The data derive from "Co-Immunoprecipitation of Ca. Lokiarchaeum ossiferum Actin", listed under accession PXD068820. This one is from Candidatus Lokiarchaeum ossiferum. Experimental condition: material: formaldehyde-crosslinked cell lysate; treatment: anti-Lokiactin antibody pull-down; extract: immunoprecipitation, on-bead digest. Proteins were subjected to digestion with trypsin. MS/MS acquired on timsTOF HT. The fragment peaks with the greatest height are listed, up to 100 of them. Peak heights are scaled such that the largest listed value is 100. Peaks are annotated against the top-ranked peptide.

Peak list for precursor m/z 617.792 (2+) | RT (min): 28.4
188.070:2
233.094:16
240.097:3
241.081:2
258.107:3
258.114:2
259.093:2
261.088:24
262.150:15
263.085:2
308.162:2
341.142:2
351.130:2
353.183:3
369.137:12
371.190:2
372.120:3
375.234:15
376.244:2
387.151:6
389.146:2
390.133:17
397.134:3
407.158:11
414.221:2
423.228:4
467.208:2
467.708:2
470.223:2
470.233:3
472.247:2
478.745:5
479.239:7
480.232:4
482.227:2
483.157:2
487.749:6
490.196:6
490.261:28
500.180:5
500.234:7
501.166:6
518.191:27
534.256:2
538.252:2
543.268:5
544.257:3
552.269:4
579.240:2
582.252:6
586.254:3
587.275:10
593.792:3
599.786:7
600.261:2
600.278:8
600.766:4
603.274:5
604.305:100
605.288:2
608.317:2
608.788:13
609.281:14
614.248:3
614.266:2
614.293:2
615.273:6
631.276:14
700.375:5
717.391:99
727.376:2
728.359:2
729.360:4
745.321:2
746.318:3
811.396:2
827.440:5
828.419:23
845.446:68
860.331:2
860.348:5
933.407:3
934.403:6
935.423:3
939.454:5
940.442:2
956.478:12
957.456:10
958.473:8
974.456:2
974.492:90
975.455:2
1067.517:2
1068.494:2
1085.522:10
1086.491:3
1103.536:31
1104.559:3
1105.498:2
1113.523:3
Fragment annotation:
ion	m/z
y(2)	262.150
y(3)	375.234
y(4)	490.261
y(5)	604.305
y(6)	717.391
y(7)	845.446
y(7)++	423.228
y(8)	974.492
y(8)++	487.749
y(9)	1103.536
y(9)++	552.269
b(2)	261.088
b(3)	390.133
b(4)	518.191
b(5)	631.276
b(6)	745.321
b(7)	860.348
y(4)-H2O	472.247
y(5)-NH3	587.275
y(7)-H2O	827.440
y(7)-NH3	828.419
y(7)-H2O++	414.221
y(8)-H2O	956.478
y(8)-NH3	957.456
y(8)-H2O++	478.745
y(8)-NH3++	479.239
y(9)-H2O	1085.522
y(9)-H2O++	543.268
b(3)-H2O	372.120
b(4)-H2O	500.180
b(4)-NH3	501.166
b(5)-NH3	614.248
a(2)	233.094
a(4)	490.196
parent-H2O++	608.788
parent-NH3++	609.281
EQ-H2O internal	240.097
EE-H2O internal	241.081
EQ internal	258.107
EE internal	259.093
EQL-H2O internal	353.183
EQL internal	371.190
EEQ internal	387.151
EEQL internal	500.234
Interpretation: MEEQLNDISR
Estimated confidence: 99%
Modified residues: none
Monoisotopic mass: 1233.5660 Da
Explained intensity: 80%
Source protein: Chromosome partition protein Smc (NEF87_002809, A0ABY6HSN6)
Position in protein: 1-10
Protein's organism: Candidatus Lokiarchaeum